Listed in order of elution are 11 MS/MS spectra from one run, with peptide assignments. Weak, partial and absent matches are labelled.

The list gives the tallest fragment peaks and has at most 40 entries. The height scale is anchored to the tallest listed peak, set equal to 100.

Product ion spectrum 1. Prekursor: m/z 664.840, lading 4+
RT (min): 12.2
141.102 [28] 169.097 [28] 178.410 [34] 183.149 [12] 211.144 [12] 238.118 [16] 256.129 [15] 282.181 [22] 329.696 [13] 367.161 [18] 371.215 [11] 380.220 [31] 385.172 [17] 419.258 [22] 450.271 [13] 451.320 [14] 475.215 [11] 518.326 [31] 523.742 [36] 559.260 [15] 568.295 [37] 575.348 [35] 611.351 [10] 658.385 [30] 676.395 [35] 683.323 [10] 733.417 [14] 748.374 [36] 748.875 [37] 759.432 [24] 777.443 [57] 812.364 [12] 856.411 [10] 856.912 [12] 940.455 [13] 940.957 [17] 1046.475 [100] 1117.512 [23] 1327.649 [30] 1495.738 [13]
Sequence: [TMTpro]-GGVGTTPASEPAPLAPHEDHQQR, 0.99
Peaks accounted for:
141.102 [28](PA-CO internal) 169.097 [28](PA internal) 178.410 [34](?) 183.149 [12](PL-CO internal) 211.144 [12](PL internal) 238.118 [16](PAS-H2O internal) 256.129 [15](PAS internal) 282.181 [22](APL internal) 329.696 [13](?) 367.161 [18](?) 371.215 [11](?) 380.220 [31](?) 385.172 [17](PASE internal) 419.258 [22](b2) 450.271 [13](PAPLA internal) 451.320 [14](?) 475.215 [11](y7(2+)) 518.326 [31](b3) 523.742 [36](y8(2+)) 559.260 [15](y9(2+)) 568.295 [37](y4) 575.348 [35](b4) 611.351 [10](?) 658.385 [30](b5-H2O) 676.395 [35](b5) 683.323 [10](y5) 733.417 [14](?) 748.374 [36](y13(2+)) 748.875 [37](y13(2+)+i) 759.432 [24](b6-H2O) 777.443 [57](b6) 812.364 [12](y6) 856.411 [10](y15(2+)) 856.912 [12](y15(2+)+i) 940.455 [13](y17(2+)) 940.957 [17](y17(2+)+i) 1046.475 [100](y8) 1117.512 [23](y9) 1327.649 [30](y11) 1495.738 [13](y13)

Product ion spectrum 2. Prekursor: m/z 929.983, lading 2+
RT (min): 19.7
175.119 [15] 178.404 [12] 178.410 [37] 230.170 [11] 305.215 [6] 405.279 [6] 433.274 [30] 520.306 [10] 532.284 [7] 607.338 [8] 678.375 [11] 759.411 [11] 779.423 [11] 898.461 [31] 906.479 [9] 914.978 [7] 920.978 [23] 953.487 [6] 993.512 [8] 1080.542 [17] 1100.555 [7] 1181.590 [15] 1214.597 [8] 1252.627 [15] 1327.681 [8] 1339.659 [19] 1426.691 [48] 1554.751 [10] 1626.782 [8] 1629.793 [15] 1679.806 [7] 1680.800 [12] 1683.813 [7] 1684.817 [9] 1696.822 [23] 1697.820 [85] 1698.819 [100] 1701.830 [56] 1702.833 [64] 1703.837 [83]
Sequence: [TMTpro]-QSSATSSFGGLGGGSVR, 0.99
Peaks accounted for:
175.119 [15](y1) 178.404 [12](?) 178.410 [37](?) 230.170 [11](?) 305.215 [6](cleaved tag) 405.279 [6](a1) 433.274 [30](b1) 520.306 [10](b2) 532.284 [7](y6) 607.338 [8](b3) 678.375 [11](b4) 759.411 [11](y9) 779.423 [11](b5) 898.461 [31](?) 906.479 [9](y10) 914.978 [7](?) 920.978 [23](p-H2O(2+)) 953.487 [6](b7) 993.512 [8](y11) 1080.542 [17](y12) 1100.555 [7](b8) 1181.590 [15](y13) 1214.597 [8](b10) 1252.627 [15](y14) 1327.681 [8](b11) 1339.659 [19](y15) 1426.691 [48](y16) 1554.751 [10](?) 1626.782 [8](?) 1629.793 [15](?) 1679.806 [7](?) 1680.800 [12](?) 1683.813 [7](?) 1684.817 [9](?) 1696.822 [23](?) 1697.820 [85](?) 1698.819 [100](?) 1701.830 [56](?) 1702.833 [64](?) 1703.837 [83](?)

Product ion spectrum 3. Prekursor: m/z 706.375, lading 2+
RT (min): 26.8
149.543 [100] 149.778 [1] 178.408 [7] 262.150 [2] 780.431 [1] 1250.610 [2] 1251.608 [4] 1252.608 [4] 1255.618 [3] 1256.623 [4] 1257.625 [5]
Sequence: [TMTpro]-TIMEIEESR, 0.60
Peaks accounted for:
149.543 [100](?) 149.778 [1](?) 178.408 [7](?) 262.150 [2](y2) 780.431 [1](?) 1250.610 [2](?) 1251.608 [4](?) 1252.608 [4](?) 1255.618 [3](?) 1256.623 [4](?) 1257.625 [5](?)

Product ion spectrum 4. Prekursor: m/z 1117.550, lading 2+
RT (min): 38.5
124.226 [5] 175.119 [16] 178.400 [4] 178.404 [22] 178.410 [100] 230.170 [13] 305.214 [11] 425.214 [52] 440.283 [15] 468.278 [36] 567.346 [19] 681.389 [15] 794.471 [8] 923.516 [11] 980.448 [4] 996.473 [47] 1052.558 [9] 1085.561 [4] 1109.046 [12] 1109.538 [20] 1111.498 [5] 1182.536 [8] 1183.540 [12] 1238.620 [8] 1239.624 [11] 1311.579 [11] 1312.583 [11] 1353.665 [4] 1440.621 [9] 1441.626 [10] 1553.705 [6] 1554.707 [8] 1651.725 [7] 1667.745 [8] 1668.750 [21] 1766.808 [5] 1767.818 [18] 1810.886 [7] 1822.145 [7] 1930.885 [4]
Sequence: [TMTpro]-YVNLEEADNQTLDSYR, 0.99
Peaks accounted for:
124.226 [5](?) 175.119 [16](y1) 178.400 [4](?) 178.404 [22](?) 178.410 [100](?) 230.170 [13](?) 305.214 [11](cleaved tag) 425.214 [52](y3) 440.283 [15](a1) 468.278 [36](b1) 567.346 [19](b2) 681.389 [15](b3) 794.471 [8](b4) 923.516 [11](b5) 980.448 [4](?) 996.473 [47](y8) 1052.558 [9](b6) 1085.561 [4](?) 1109.046 [12](?) 1109.538 [20](?) 1111.498 [5](y9) 1182.536 [8](y10) 1183.540 [12](?) 1238.620 [8](b8) 1239.624 [11](b8+i) 1311.579 [11](y11) 1312.583 [11](y11+i) 1353.665 [4](?) 1440.621 [9](y12) 1441.626 [10](y12+i) 1553.705 [6](y13) 1554.707 [8](y13+i) 1651.725 [7](?) 1667.745 [8](y14) 1668.750 [21](?) 1766.808 [5](y15) 1767.818 [18](?) 1810.886 [7](?) 1822.145 [7](?) 1930.885 [4](?)

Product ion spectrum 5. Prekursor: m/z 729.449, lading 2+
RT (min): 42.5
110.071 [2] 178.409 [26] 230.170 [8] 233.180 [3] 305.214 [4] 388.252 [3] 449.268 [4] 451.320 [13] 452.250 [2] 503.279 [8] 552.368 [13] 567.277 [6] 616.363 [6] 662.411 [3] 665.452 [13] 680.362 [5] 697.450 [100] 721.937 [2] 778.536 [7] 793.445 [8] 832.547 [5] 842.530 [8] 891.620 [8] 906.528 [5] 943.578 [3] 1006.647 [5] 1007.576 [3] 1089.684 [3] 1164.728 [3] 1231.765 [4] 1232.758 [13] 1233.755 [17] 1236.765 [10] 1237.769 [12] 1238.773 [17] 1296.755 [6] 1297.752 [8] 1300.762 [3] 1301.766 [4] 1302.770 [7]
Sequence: [TMTpro]-M[Oxidation]DLLLTK[TMTpro], 0.99
Peaks accounted for:
110.071 [2](?) 178.409 [26](?) 230.170 [8](?) 233.180 [3](?) 305.214 [4](cleaved tag) 388.252 [3](?) 449.268 [4](?) 451.320 [13](y1) 452.250 [2](b1) 503.279 [8](b2-CH4SO) 552.368 [13](y2) 567.277 [6](b2) 616.363 [6](b3-CH4SO) 662.411 [3](?) 665.452 [13](y3) 680.362 [5](b3) 697.450 [100](p-CH4SO(2+)) 721.937 [2](?) 778.536 [7](y4) 793.445 [8](b4) 832.547 [5](?) 842.530 [8](b5-CH4SO) 891.620 [8](y5) 906.528 [5](b5) 943.578 [3](b6-CH4SO) 1006.647 [5](y6) 1007.576 [3](b6) 1089.684 [3](?) 1164.728 [3](?) 1231.765 [4](?) 1232.758 [13](?) 1233.755 [17](?) 1236.765 [10](?) 1237.769 [12](?) 1238.773 [17](?) 1296.755 [6](?) 1297.752 [8](?) 1300.762 [3](?) 1301.766 [4](?) 1302.770 [7](?)

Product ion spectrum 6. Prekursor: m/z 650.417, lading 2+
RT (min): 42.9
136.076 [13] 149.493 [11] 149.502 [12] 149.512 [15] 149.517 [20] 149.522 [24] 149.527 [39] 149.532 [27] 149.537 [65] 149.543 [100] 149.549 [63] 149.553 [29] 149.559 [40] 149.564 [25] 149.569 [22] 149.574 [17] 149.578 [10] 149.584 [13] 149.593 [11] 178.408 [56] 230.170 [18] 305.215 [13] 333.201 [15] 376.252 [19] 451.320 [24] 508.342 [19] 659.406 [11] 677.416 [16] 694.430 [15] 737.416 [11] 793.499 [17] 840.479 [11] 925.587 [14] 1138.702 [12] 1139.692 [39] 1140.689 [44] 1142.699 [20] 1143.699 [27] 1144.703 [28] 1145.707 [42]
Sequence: [TMTpro]-AFGLVGK[TMTpro], 0.90
Peaks accounted for:
136.076 [13](?) 149.493 [11](?) 149.502 [12](?) 149.512 [15](?) 149.517 [20](?) 149.522 [24](?) 149.527 [39](?) 149.532 [27](?) 149.537 [65](?) 149.543 [100](?) 149.549 [63](?) 149.553 [29](?) 149.559 [40](?) 149.564 [25](?) 149.569 [22](?) 149.574 [17](?) 149.578 [10](?) 149.584 [13](?) 149.593 [11](?) 178.408 [56](?) 230.170 [18](?) 305.215 [13](cleaved tag) 333.201 [15](?) 376.252 [19](b1) 451.320 [24](y1) 508.342 [19](y2) 659.406 [11](?) 677.416 [16](?) 694.430 [15](?) 737.416 [11](?) 793.499 [17](?) 840.479 [11](?) 925.587 [14](?) 1138.702 [12](?) 1139.692 [39](?) 1140.689 [44](?) 1142.699 [20](?) 1143.699 [27](?) 1144.703 [28](?) 1145.707 [42](?)

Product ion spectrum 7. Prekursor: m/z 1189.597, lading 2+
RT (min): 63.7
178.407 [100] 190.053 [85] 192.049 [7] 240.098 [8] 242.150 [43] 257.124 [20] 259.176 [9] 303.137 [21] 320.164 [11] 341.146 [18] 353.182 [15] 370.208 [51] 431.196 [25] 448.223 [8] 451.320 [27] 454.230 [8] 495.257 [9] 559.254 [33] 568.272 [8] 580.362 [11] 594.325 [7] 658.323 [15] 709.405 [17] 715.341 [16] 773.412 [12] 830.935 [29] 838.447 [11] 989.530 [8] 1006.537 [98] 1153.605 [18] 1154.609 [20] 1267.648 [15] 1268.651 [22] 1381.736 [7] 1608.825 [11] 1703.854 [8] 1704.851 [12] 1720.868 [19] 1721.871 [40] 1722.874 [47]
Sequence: [Acetyl]-M[Oxidation]LQQVPENINFPAEEEK[TMTpro], 0.99
Peaks accounted for:
178.407 [100](?) 190.053 [85](b1) 192.049 [7](?) 240.098 [8](?) 242.150 [43](LQ internal) 257.124 [20](QQ internal) 259.176 [9](?) 303.137 [21](b2) 320.164 [11](?) 341.146 [18](PEN internal) 353.182 [15](?) 370.208 [51](LQQ internal) 431.196 [25](b3) 448.223 [8](?) 451.320 [27](y1) 454.230 [8](QVPE internal) 495.257 [9](b4-CH4SO) 559.254 [33](b4) 568.272 [8](PENIN internal) 580.362 [11](y2) 594.325 [7](b5-CH4SO) 658.323 [15](b5) 709.405 [17](y3) 715.341 [16](PENINF internal) 773.412 [12](?) 830.935 [29](?) 838.447 [11](y4) 989.530 [8](?) 1006.537 [98](y6) 1153.605 [18](y7) 1154.609 [20](y7+i) 1267.648 [15](y8) 1268.651 [22](y8+i) 1381.736 [7](?) 1608.825 [11](?) 1703.854 [8](y12-NH3) 1704.851 [12](y12-NH3+i) 1720.868 [19](y12) 1721.871 [40](y12+i) 1722.874 [47](y12+2i)

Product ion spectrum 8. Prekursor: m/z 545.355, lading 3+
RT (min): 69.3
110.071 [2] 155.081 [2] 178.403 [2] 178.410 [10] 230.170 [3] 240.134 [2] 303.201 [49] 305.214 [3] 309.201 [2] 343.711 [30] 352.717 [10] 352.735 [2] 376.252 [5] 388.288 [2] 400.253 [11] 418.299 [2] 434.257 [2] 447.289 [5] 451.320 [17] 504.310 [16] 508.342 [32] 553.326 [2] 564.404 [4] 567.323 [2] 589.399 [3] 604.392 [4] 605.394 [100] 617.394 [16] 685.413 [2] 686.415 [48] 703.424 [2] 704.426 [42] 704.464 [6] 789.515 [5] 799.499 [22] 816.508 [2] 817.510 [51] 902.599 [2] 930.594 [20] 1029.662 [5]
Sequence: [TMTpro]-AAGISLIVPGK[TMTpro], 0.99
Peaks accounted for:
110.071 [2](?) 155.081 [2](PG internal) 178.403 [2](?) 178.410 [10](?) 230.170 [3](?) 240.134 [2](?) 303.201 [49](y3(2+)) 305.214 [3](cleaved tag) 309.201 [2](?) 343.711 [30](?) 352.717 [10](?) 352.735 [2](y4(2+)) 376.252 [5](b1) 388.288 [2](?) 400.253 [11](?) 418.299 [2](?) 434.257 [2](?) 447.289 [5](b2) 451.320 [17](y1) 504.310 [16](b3) 508.342 [32](y2) 553.326 [2](?) 564.404 [4](?) 567.323 [2](?) 589.399 [3](a4) 604.392 [4](?) 605.394 [100](y3) 617.394 [16](b4) 685.413 [2](?) 686.415 [48](b5-H2O) 703.424 [2](?) 704.426 [42](b5) 704.464 [6](y4) 789.515 [5](a6) 799.499 [22](b6-H2O) 816.508 [2](?) 817.510 [51](b6) 902.599 [2](a7) 930.594 [20](b7) 1029.662 [5](b8)

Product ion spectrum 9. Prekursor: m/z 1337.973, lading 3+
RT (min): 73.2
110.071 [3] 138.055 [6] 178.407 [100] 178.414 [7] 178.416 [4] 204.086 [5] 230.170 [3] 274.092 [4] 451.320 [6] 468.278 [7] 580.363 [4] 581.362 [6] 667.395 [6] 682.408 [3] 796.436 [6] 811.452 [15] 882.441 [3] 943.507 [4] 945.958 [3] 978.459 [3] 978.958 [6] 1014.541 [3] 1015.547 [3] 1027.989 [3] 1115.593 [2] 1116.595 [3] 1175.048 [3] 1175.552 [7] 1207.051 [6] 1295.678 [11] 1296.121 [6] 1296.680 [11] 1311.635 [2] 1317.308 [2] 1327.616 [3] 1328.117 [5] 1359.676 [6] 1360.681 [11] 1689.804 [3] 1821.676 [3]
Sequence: [TMTpro]-YITEPEM[Oxidation]VFEEHEVNEDIQPM[Oxidation]TAFESEK[TMTpro], 0.90
Peaks accounted for:
110.071 [3](H immonium) 138.055 [6](?) 178.407 [100](?) 178.414 [7](?) 178.416 [4](?) 204.086 [5](?) 230.170 [3](?) 274.092 [4](?) 451.320 [6](y1) 468.278 [7](b1) 580.363 [4](y2) 581.362 [6](b2) 667.395 [6](y3) 682.408 [3](b3) 796.436 [6](y4) 811.452 [15](b4) 882.441 [3](?) 943.507 [4](y5) 945.958 [3](?) 978.459 [3](?) 978.958 [6](?) 1014.541 [3](y6) 1015.547 [3](y6+i) 1027.989 [3](?) 1115.593 [2](y7) 1116.595 [3](y7+i) 1175.048 [3](?) 1175.552 [7](?) 1207.051 [6](?) 1295.678 [11](y9-CH4SO) 1296.121 [6](?) 1296.680 [11](y9-CH4SO+i) 1311.635 [2](?) 1317.308 [2](?) 1327.616 [3](?) 1328.117 [5](?) 1359.676 [6](y9) 1360.681 [11](?) 1689.804 [3](?) 1821.676 [3](?)

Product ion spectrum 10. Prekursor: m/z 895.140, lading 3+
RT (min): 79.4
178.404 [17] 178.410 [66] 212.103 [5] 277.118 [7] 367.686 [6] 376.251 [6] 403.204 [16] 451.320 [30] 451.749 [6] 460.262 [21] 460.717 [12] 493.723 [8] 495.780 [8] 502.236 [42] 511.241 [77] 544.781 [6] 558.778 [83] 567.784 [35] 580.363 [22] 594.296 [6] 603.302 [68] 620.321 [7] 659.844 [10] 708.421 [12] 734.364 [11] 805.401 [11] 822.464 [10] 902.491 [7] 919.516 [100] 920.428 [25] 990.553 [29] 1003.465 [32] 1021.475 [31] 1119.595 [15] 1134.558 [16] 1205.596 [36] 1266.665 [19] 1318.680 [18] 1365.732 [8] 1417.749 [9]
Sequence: [TMTpro]-AEDNADTLALVFEAPNQEK[TMTpro], 0.99
Peaks accounted for:
178.404 [17](?) 178.410 [66](?) 212.103 [5](PN internal) 277.118 [7](FE internal) 367.686 [6](?) 376.251 [6](b1) 403.204 [16](?) 451.320 [30](y1) 451.749 [6](y5-NH3(2+)) 460.262 [21](y5(2+)) 460.717 [12](?) 493.723 [8](?) 495.780 [8](y6(2+)) 502.236 [42](?) 511.241 [77](?) 544.781 [6](?) 558.778 [83](?) 567.784 [35](?) 580.363 [22](y2) 594.296 [6](?) 603.302 [68](?) 620.321 [7](b3) 659.844 [10](?) 708.421 [12](y3) 734.364 [11](b4) 805.401 [11](b5) 822.464 [10](y4) 902.491 [7](y5-NH3) 919.516 [100](y5) 920.428 [25](b6) 990.553 [29](y6) 1003.465 [32](b7-H2O) 1021.475 [31](b7) 1119.595 [15](y7) 1134.558 [16](b8) 1205.596 [36](b9) 1266.665 [19](y8) 1318.680 [18](b10) 1365.732 [8](y9) 1417.749 [9](b11)

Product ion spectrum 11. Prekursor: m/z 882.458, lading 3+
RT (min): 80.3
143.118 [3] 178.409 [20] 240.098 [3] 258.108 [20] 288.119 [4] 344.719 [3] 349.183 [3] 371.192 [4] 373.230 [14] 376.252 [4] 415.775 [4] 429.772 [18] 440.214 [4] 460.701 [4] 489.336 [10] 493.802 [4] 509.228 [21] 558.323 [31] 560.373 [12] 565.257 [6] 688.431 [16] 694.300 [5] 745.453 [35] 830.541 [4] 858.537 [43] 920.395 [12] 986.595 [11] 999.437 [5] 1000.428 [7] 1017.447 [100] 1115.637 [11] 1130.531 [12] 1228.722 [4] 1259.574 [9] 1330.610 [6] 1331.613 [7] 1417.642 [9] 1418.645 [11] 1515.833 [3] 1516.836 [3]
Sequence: [TMTpro]-AIAQGIQELSAELPPEESESSR, 0.99
Peaks accounted for:
143.118 [3](?) 178.409 [20](?) 240.098 [3](QE-H2O internal) 258.108 [20](QE internal) 288.119 [4](SAE internal) 344.719 [3](?) 349.183 [3](y3) 371.192 [4](IQE internal) 373.230 [14](?) 376.252 [4](b1) 415.775 [4](?) 429.772 [18](?) 440.214 [4](?) 460.701 [4](y8(2+)) 489.336 [10](b2) 493.802 [4](?) 509.228 [21](y9(2+)) 558.323 [31](?) 560.373 [12](b3) 565.257 [6](y5) 688.431 [16](b4) 694.300 [5](y6) 745.453 [35](b5) 830.541 [4](a6) 858.537 [43](b6) 920.395 [12](y8) 986.595 [11](b7) 999.437 [5](y9-H2O) 1000.428 [7](y9-NH3) 1017.447 [100](y9) 1115.637 [11](b8) 1130.531 [12](y10) 1228.722 [4](b9) 1259.574 [9](y11) 1330.610 [6](y12) 1331.613 [7](y12+i) 1417.642 [9](y13) 1418.645 [11](y13+i) 1515.833 [3](b12) 1516.836 [3](b12+i)

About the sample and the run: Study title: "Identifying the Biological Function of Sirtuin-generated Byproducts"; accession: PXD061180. Source organism: Homo sapiens. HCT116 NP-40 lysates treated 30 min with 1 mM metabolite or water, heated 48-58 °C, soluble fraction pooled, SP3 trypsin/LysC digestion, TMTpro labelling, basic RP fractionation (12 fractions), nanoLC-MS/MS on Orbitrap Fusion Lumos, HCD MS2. Sample details: strain: HCT116; material: cell lysate; extract: soluble fraction after 48-58 °C heat gradient; multiplexed treatments: water control, O-acetyl-ADP-ribose, ADP-ribose, nicotinamide, NAD, AMP (1 mM each). Enzyme: trypsin. The spectra come from Orbitrap Fusion Lumos, and fragmentation was by HCD.